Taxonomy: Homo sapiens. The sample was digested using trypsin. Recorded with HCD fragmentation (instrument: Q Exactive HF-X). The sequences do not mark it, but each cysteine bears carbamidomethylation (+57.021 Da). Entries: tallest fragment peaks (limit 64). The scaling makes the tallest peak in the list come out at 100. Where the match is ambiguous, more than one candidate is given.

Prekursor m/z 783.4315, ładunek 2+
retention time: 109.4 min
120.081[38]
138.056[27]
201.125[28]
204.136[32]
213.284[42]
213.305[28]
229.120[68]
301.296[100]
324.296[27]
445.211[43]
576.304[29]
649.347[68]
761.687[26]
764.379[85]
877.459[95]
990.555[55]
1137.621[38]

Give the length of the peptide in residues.
The peptide is 15 residues long.

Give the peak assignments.
mz,ion
204.136,y2
649.347,y7
764.379,y8
877.459,y9
990.555,y10
1137.621,y11
229.120,b2
576.304,b5
201.125,a2
120.081,immonium F

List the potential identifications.
IDLSFLIDGSTSIGK 0.99

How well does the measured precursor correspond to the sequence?
Theory gives m/z 783.4247; the error is then +8.7 ppm.

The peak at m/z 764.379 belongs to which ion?
At m/z 764.379: y8, corresponding to the last 8 residues (DGSTSIGK), charge 1+.

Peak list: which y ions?
y2, y7, y8, y9, y10 and y11.

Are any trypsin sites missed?
None.